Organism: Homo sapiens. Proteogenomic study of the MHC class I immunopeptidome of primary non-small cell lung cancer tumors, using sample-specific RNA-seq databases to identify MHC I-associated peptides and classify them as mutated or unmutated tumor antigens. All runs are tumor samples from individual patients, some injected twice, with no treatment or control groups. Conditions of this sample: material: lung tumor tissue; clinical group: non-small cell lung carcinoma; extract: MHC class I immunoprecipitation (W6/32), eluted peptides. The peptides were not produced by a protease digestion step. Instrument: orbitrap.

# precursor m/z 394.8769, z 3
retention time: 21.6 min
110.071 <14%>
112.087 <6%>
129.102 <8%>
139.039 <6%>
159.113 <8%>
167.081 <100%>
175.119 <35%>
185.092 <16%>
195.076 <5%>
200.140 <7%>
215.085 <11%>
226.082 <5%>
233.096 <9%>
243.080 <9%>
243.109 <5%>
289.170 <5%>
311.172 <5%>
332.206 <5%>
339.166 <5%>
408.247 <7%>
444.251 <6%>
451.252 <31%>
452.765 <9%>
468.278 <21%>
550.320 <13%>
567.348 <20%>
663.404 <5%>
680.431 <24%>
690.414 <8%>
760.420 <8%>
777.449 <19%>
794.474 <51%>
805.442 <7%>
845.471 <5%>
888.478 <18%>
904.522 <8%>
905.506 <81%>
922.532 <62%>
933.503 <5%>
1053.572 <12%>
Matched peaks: 175.119 -> y1 +R, 468.278 -> y3 +HR, 567.348 -> y4 +V, 680.431 -> y5 +L, 794.474 -> y6 +N, 922.532 -> y7 +Q, 1053.572 -> y8 +M, 451.252 -> y3-NH3, 550.320 -> y4-NH3, 663.404 -> y5-NH3, 332.206 -> y5-NH3++, 777.449 -> y6-NH3, 905.506 -> y7-NH3, 243.080 -> b2-H2O, 233.096 -> a2, 243.109 -> internal QN, 110.071 -> immonium H, 112.087 -> immonium R-NH3
Candidate: EMQNLVHRR
Assignment confidence: confident
Modified residues: none
Formula: C48H83N19O14S
Matched intensity: 62%
Backbone bonds with an ion: 7 of 8
Order taken from the database: H7-R8